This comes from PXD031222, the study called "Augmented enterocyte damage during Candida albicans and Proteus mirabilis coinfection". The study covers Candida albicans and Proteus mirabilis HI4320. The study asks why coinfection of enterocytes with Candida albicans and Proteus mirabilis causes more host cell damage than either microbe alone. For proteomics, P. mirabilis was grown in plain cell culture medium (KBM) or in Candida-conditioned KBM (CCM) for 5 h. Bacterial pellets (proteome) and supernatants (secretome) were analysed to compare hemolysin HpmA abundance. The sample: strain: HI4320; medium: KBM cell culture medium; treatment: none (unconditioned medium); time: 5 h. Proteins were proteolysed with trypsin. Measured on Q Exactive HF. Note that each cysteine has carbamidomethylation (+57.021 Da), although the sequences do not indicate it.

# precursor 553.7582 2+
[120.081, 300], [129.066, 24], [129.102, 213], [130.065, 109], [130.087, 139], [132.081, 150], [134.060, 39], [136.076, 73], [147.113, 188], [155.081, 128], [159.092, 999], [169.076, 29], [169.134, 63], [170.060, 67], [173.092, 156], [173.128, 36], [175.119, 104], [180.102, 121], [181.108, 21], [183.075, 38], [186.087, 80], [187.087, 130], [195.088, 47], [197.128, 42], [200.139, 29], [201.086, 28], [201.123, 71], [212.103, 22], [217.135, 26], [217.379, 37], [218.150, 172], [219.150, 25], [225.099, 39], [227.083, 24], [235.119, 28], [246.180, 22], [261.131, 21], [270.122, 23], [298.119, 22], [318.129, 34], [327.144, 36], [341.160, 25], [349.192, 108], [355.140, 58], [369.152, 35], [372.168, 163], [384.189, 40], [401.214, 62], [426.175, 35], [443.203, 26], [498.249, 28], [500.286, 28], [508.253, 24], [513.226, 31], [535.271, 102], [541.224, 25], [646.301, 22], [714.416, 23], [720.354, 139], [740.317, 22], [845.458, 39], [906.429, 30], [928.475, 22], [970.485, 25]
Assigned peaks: {"147.11": "y_1+", "218.15": "y_2+", "349.19": "y_3+", "535.27": "y_4+", "720.35": "y_6+", "906.43": "y_7+", "201.09": "b_2+", "129.10": "y_1-H2O+", "130.09": "y_1-NH3+", "200.14": "y_2-H2O+", "201.12": "y_2-NH3+", "646.30": "y_5-NH3+", "183.08": "b_2-H2O+", "369.15": "b_3-H2O+", "426.18": "b_4-H2O+", "740.32": "b_6-H2O+", "173.09": "a_2+", "186.09": "GQ internal", "318.13": "WM internal", "372.17": "WGQ internal", "443.20": "AWGQ internal", "159.09": "imm. W"}
ID: EAWGQWMAK [firm, 99%]
Mods: none
Formula: C51H71N13O13S
Precursor mass error: +0.3 ppm
Matched intensity: 56%
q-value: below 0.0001
From protein: Probable Fe(2+)-trafficking protein (PMI0325, B4EUQ7)
Taxon: Proteus mirabilis
Stretches of unproven order: E1-A2, G4-Q5